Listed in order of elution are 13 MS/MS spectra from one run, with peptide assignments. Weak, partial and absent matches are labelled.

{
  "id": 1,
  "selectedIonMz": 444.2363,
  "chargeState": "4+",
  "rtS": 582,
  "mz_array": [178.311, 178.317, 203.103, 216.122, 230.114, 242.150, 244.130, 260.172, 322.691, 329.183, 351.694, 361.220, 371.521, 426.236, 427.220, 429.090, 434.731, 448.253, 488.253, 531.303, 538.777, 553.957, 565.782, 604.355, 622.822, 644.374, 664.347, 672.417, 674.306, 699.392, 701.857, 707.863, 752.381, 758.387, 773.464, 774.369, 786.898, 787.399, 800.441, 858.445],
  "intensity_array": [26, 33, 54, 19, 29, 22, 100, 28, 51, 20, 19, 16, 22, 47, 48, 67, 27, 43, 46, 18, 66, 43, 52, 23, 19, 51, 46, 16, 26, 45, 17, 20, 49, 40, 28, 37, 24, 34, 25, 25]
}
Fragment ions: y6 at 644.374, y6++ at 322.691, z5 at 531.303, z7 +AP at 699.392, z8 +T at 800.441, z13++ at 664.347, z14++ +S at 707.863, z15++ +T at 758.387, z16++ +G at 786.898, b12++ at 565.782, c3 +KGG at 260.172, c4 +T at 361.220, c5 +S at 448.253, c6 +R at 604.355, c10++ at 488.253, c11++ +T at 538.777, c13++ +AP at 622.822, c15++ +AS at 701.857, c16++ +T at 752.381, c17+++ +R at 553.957, internal-QT at 230.114, z16++ 13C at 787.399
Possible sequences: {"KGGTSREGGQTAPASTRL": "very high, 99%"}

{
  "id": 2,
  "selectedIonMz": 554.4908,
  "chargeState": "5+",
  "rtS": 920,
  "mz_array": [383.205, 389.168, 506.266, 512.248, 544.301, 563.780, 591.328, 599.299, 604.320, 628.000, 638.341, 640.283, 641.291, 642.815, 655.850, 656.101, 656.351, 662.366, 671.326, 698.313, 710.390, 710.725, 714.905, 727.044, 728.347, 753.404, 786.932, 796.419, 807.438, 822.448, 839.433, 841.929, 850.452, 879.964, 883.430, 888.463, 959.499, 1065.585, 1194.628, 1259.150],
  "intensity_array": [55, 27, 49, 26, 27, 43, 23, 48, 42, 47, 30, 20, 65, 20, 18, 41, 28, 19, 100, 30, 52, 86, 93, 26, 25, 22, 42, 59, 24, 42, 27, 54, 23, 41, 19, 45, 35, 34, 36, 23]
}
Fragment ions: z5 at 591.328, z6 +A at 662.366, z8 +EP at 888.463, z9 +A at 959.499, z10++ +K at 544.301, z13++ +NKV at 714.905, z15++ +SG at 786.932, z16++ +A at 822.448, z17++ +D at 879.964, z21+++ at 710.390, z22+++ +E at 753.404, z23+++ +E at 796.419, z24+++ +E at 839.433, c3 +HVE at 383.205, c4 +E at 512.248, c5 +E at 641.291, c6 +G at 698.313, c8 +KG at 883.430, c9++ +K at 506.266, c10++ +D at 563.780, c11++ +A at 599.299, c12++ +S at 642.815, c13++ +G at 671.326, c14++ +N at 728.347, c16++ +KV at 841.929, c17+++ +K at 604.320, c18+++ +A at 628.000, c21+++ +EPA at 727.044, c23+++ +KI at 807.438, c24+++ +E at 850.452, c5-H at 640.283, z21+++ 13C at 710.725
Possible sequences: {"HVEEEGKGKDASGNKVKAEPAKIEAF": "very high, 99%"}

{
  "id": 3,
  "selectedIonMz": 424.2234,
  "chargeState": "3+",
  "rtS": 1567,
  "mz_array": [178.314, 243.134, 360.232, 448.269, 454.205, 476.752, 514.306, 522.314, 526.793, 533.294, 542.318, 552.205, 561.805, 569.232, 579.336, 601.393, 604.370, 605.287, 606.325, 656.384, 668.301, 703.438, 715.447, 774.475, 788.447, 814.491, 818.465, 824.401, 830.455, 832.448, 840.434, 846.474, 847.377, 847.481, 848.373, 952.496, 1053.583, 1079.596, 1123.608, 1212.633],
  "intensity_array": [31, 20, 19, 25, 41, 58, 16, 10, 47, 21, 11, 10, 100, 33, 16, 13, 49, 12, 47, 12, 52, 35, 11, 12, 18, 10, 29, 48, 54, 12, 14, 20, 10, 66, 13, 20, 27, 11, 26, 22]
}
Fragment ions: y6++ at 360.232, z4 at 448.269, z5 +R at 604.370, z6 +V at 703.438, z7 +D at 818.465, z9++ +HP at 526.793, b5 at 552.205, c4 at 454.205, c5 +D at 569.232, c6 +V at 668.301, c7 +R at 824.401, c8 +K at 952.496, c8++ at 476.752, c9++ +I at 533.294, c10++ +G at 561.805, z9+H at 1053.583
Possible sequences: {"SDHPDVRKIGF": "very high, 99%"}

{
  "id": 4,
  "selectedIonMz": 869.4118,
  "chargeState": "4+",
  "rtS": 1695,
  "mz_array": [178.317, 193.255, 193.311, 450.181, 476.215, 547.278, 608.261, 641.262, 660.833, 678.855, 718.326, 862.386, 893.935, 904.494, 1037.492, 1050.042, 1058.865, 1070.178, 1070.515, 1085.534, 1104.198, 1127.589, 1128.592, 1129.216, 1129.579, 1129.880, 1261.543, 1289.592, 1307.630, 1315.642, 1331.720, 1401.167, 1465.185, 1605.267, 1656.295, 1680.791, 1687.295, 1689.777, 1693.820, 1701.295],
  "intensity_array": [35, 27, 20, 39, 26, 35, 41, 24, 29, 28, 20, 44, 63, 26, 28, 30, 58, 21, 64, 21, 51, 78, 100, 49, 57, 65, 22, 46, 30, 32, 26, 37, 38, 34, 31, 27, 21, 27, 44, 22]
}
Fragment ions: y23++ at 1315.642, z15 at 1689.777, z19++ at 1085.534, z23++ at 1307.630, z26++ +EGE at 1465.185, c5 at 547.278, c8 +EGE at 862.386, c16++ at 893.935, c19++ +AKI at 1050.042, c28+++ at 1037.492, c29++ +V at 1605.267, c29+++ at 1070.515, c30+++ +T at 1104.198
Possible sequences: {"AAAC[+57.0215]REGEDNSKRNPIAKIHSDC[+57.0215]AANQQVTY": "high, 90%"}

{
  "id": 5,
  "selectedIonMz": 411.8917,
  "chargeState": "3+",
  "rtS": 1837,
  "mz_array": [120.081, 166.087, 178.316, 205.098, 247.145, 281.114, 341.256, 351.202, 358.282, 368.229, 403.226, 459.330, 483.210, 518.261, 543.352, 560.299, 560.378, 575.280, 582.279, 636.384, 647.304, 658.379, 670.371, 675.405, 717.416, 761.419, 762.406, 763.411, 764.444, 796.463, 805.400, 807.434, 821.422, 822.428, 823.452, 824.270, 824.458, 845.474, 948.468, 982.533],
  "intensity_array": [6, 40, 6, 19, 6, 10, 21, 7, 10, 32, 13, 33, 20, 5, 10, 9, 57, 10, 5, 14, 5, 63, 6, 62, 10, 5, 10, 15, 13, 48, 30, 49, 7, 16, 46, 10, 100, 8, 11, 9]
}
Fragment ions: z5 at 518.261, z6 +E at 647.304, z9 +TIS at 948.468, c7 at 717.416, c9 +GA at 845.474, c10 +H at 982.533, c11++ +H at 560.299
Possible sequences: {"VAVTISEGAHHL": "high, 90%"}

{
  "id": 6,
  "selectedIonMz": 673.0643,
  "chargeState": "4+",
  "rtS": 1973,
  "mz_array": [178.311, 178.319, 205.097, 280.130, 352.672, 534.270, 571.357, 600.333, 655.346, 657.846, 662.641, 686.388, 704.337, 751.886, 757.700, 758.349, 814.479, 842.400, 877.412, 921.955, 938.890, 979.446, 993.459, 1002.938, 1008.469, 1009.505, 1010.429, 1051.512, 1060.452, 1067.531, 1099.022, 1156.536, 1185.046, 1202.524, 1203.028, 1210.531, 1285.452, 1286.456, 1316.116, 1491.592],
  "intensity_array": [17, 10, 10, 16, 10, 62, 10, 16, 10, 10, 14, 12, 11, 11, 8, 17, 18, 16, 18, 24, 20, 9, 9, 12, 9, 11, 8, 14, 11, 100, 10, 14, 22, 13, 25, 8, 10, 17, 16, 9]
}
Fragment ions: y6 at 704.337, y6++ at 352.672, y21++ at 1210.531, z13 at 1491.592, z16++ +KPC[+57.0215] at 938.890, z17++ +K at 1002.938, z18++ +D at 1060.452, z21++ +NIG at 1202.524, b18++ at 993.459, b18+++ at 662.641, c6 at 571.357, c7 +D at 686.388, c8 +K at 814.479, c11++ +KPC[+57.0215] at 600.333, c12++ +D at 657.846, c14++ +TS at 751.886, c17++ +DPQ at 921.955, c20++ +C[+57.0215]PP at 1099.022, c21++ +D at 1156.536, c22++ +G at 1185.046, c23+++ +R at 842.400, z21++ 13C at 1203.028
Possible sequences: {"VVANIGDKKPC[+57.0215]DTSDPQC[+57.0215]PPDGRY": "very high, 99%"}

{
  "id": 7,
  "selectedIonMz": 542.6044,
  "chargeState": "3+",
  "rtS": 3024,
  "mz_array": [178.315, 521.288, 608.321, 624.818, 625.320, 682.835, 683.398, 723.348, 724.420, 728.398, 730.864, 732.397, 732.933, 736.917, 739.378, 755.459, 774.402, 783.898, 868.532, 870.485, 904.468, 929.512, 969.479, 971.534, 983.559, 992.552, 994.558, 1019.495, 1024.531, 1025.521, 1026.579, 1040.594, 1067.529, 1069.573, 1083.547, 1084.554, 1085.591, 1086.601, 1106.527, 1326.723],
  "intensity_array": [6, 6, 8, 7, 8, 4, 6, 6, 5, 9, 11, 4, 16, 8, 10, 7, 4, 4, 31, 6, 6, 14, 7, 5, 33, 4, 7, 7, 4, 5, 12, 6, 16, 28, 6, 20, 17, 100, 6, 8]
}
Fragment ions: z8 at 904.468, z9 +D at 1019.495, z10 +S at 1106.527, b13++ at 730.864, c4 at 521.288, c5 +S at 608.321, c6 +D at 723.348, c11++ at 625.320, c12++ +D at 682.835, c13++ +I at 739.378
Possible sequences: {"M[+15.9949]SIRSDRSVPSDIF": "high, 90%"}

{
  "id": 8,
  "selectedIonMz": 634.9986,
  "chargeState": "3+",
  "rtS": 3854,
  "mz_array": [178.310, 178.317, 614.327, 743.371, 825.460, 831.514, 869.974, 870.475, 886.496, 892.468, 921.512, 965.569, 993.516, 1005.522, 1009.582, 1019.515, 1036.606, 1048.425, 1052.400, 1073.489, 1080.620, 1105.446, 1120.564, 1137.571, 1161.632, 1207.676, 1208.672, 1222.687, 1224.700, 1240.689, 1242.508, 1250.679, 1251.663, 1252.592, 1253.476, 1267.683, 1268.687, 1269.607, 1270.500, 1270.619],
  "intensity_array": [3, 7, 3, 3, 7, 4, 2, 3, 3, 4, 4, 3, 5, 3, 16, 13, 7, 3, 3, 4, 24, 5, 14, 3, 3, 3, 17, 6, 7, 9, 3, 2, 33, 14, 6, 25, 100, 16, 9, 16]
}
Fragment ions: z7 at 831.514, z10 +NSE at 1161.632, c6 at 614.327, c7 +E at 743.371, c10 +NSE at 1073.489, c16++ at 869.974, c16++ 13C at 870.475
Possible sequences: {"GKQEPGENSEILPTLKY": "high, 90%"}

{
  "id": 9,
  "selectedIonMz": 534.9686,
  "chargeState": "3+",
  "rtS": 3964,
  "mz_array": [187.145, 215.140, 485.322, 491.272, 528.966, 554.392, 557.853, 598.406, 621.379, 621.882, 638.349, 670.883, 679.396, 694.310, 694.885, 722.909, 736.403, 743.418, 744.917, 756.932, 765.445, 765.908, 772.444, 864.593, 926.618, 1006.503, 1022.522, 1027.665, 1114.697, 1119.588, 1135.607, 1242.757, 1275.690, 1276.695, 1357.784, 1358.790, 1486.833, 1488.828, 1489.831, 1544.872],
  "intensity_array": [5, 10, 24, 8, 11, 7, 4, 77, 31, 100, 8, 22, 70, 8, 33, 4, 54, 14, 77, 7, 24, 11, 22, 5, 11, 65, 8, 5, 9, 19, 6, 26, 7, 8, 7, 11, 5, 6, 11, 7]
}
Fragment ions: y6 at 694.310, y9 +KVT at 1022.522, y10 +I at 1135.607, y12++ +PR at 694.885, z9 at 1006.503, z10 +I at 1119.588, z11 +R at 1275.690, z11++ at 638.349, z13++ +LP at 743.418, b2 +TL at 215.140, b12++ at 670.883, b13++ +M at 736.403, c4 at 485.322, c5 +I at 598.406, c8 +KVT at 926.618, c9 +T at 1027.665, c10 +S at 1114.697, c10++ at 557.853, c11 +Q at 1242.757, c11++ at 621.882, c12 +D at 1357.784, c12++ at 679.396, c13 +M at 1488.828, c13++ at 744.917, z11+H at 1276.695, z13+H at 1486.833, a2 at 187.145, p-H2O+++ at 528.966, c12 13C at 1358.790
Possible sequences: {"TLPRIKVTTSQDML": "very high, 99%"}

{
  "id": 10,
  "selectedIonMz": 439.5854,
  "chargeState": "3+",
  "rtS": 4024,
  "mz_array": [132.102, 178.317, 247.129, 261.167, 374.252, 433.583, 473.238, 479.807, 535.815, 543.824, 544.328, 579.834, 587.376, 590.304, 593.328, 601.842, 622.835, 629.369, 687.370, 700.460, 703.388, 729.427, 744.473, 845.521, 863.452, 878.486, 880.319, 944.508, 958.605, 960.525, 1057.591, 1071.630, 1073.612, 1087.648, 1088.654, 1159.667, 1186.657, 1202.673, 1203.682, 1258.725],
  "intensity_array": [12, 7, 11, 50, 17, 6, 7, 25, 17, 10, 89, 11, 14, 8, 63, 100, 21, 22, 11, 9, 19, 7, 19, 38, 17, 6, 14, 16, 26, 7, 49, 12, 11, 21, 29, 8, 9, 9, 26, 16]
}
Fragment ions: y1 +L at 132.102, y2 +D at 247.129, y5 +TLE at 590.304, y6 +L at 703.388, y8 +KE at 960.525, y9 +L at 1073.612, z4 at 473.238, z6 +LT at 687.370, z8 +KE at 944.508, z9 +L at 1057.591, b9++ at 535.815, b10++ +D at 593.328, c2 +SR at 261.167, c3 +L at 374.252, c6 +KEL at 744.473, c7 +T at 845.521, c8 +L at 958.605, c8++ at 479.807, c9 +E at 1087.648, c9++ at 544.328, c10 +D at 1202.673, c10++ at 601.842, p-H2O+++ at 433.583
Possible sequences: {"SRLKELTLEDL": "very high, 99%"}

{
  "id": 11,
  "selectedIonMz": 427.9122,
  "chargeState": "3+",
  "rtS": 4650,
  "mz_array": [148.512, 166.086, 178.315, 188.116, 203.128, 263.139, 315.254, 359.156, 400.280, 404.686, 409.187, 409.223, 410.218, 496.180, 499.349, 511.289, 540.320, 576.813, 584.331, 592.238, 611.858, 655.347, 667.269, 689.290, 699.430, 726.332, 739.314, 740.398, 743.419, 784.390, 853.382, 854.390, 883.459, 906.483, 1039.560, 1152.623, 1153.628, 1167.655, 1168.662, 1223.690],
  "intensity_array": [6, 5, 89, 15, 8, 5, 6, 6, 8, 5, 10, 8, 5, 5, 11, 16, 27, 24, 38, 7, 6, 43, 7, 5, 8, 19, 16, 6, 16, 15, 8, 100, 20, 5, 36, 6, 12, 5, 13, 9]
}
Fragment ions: y8++ at 511.289, z3 +RKL at 400.280, z4 +V at 499.349, z6 +DE at 743.419, z7 +Y at 906.483, z9 +FV at 1152.623, z9++ at 576.813, c4 at 540.320, c5 +D at 655.347, c6 +E at 784.390, c7 +V at 883.459, c8 +R at 1039.560, c9 +K at 1167.655, c9++ at 584.331, z9+H at 1153.628, internal-VY at 263.139
Possible sequences: {"IFVYDEVRKL": "very high, 99%"}

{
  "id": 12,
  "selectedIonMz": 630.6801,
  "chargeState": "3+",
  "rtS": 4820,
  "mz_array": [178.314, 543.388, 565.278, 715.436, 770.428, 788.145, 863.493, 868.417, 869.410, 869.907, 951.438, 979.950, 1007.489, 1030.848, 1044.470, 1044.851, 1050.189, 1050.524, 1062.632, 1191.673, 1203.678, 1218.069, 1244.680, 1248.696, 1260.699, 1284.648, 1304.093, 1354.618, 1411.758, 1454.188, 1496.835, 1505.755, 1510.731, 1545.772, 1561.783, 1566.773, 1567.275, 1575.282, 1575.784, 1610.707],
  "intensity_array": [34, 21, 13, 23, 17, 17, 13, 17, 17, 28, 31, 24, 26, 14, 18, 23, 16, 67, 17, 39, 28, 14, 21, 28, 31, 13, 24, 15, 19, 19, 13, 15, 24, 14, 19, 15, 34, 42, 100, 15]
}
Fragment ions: c8 at 770.428, c15 at 1496.835, c17++ +KT at 863.493, y11-NH3 at 1248.696
Possible sequences: {"VSNAPGVQIRVPGFGKTY": "low, 60%"}

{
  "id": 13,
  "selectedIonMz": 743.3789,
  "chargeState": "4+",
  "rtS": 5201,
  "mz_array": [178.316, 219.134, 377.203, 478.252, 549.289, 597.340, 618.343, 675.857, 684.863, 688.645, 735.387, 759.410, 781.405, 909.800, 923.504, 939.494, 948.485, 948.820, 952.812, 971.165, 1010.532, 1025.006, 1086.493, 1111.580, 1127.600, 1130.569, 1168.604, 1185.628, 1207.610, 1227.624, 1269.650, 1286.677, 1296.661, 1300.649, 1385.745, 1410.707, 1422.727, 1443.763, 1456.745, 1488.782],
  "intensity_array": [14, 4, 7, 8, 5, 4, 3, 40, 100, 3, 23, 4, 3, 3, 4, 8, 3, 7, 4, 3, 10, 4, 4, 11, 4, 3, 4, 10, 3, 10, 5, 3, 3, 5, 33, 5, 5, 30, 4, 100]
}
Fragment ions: z10++ at 618.343, z13++ +DPN at 781.405, z18++ at 1025.006, z25+++ at 948.485, b20++ at 1130.569, c8 at 923.504, c11 +GTS at 1168.604, c12 +Q at 1296.661, c13 +N at 1410.707, c21++ at 1207.610, c24+++ +QGK at 909.800, c25+++ +E at 952.812, z25+++ 13C at 948.820
Possible sequences: {"[-17.0265]-QMIPLDPKGTSQNDPNWVVRHQGKEL": "high, 90%"}

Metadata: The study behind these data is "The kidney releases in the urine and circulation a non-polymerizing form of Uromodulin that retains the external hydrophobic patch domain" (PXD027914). The sample was obtained from Homo sapiens. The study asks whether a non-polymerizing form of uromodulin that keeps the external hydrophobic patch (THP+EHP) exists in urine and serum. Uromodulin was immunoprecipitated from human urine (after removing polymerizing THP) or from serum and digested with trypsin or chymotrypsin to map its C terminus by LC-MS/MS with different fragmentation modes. Experimental condition: method: Orbitrap Fusion Lumos, chymotrypsin digest, EThcD. Digestion of the proteins employed chymotrypsin. The fragments were produced by EThcD.